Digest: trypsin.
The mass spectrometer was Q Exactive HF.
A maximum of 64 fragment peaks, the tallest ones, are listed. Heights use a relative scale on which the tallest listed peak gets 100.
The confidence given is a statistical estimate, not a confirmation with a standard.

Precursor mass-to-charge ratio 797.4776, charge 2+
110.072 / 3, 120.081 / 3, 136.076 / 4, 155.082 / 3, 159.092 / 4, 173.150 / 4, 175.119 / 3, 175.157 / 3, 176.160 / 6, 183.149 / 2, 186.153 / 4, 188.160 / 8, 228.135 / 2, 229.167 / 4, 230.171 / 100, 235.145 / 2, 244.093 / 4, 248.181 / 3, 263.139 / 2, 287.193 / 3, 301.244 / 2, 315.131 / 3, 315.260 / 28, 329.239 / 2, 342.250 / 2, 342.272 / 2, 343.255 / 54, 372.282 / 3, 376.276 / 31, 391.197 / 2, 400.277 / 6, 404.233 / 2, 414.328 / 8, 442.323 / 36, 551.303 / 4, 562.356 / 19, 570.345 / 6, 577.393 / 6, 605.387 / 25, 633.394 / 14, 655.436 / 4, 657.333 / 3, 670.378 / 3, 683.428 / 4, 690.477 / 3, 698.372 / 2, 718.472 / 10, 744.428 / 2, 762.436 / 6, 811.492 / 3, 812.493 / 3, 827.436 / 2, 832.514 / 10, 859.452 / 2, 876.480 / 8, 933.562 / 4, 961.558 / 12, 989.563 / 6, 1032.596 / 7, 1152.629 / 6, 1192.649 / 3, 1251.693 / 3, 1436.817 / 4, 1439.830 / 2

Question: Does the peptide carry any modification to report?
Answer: Yes. Present: a TMT 6/10/11-plex tag on the N-terminus and a TMT 6/10/11-plex tag on K9.

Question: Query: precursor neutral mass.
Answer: 1592.941 Da; that is (m/z − 1.00728) times 2.

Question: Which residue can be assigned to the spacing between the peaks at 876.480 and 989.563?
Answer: Here the gap is 113.083, a match for leucine or isoleucine (L/I) with its residue mass of 113.084.

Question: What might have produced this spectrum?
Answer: [TMT6plex]-LVYLNEAWK[TMT6plex]
Probability: 0.99
Alternatives: n/a

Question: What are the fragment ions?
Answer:
y1 376.28
y2 562.36
y3 633.39
y4 762.44
y5 876.48
y6 989.56
y7 1152.63
y8 1251.69
b1 343.26
b2 442.32
b3 605.39
b4 718.47
b5 832.51
b6 961.56
b7 1032.60
y4-H2O 744.43
y5-NH3 859.45
a1 315.26
a2 414.33
a3 577.39
a4 690.48
a6 933.56
int LN 228.14
int VY-CO 235.15
int NE 244.09
int VY 263.14
int NEA 315.13
int YLN 391.20
imm(Y) 136.08
imm(W) 159.09
tag ion 230.17

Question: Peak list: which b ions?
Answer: b1, b2, b3, b4, b5, b6 and b7.